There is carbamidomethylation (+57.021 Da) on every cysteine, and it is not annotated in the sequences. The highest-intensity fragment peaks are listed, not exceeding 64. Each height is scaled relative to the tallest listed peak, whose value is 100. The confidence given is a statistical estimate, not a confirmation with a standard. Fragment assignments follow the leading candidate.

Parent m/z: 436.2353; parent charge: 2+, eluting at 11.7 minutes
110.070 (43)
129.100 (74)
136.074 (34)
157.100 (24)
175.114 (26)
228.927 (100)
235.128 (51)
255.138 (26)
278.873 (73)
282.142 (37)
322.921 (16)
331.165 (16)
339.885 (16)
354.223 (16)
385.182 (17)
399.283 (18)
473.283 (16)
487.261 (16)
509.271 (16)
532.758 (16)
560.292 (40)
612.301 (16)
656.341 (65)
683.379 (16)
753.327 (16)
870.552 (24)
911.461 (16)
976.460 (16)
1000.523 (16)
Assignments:
656.34: y6
331.17: b3
487.26: b5
235.13: b5-H2O++
110.07: imm(H)
Match: KSDGVHTK
Assignment confidence: 0.90
Chemical formula: C36H62N12O13; Calculated mass: 870.4559 Da; Mass error: +0.1 ppm; Share of listed intensity explained: 22%; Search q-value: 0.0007; Organism: Mus musculus; Neutral mass: 870.456 Da; Order not fixed by the main ion series: K1-S2, G4-V5, H6-K8

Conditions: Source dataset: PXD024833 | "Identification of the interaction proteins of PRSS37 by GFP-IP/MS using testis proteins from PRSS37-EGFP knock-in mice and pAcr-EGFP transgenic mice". The biological source of the sample is Mus musculus. Sample conditions: material: testis; genotype: pAcr-EGFP transgenic; extract: anti-GFP immunoprecipitation. Protease for the digest: trypsin. Recorded on TripleTOF 5600.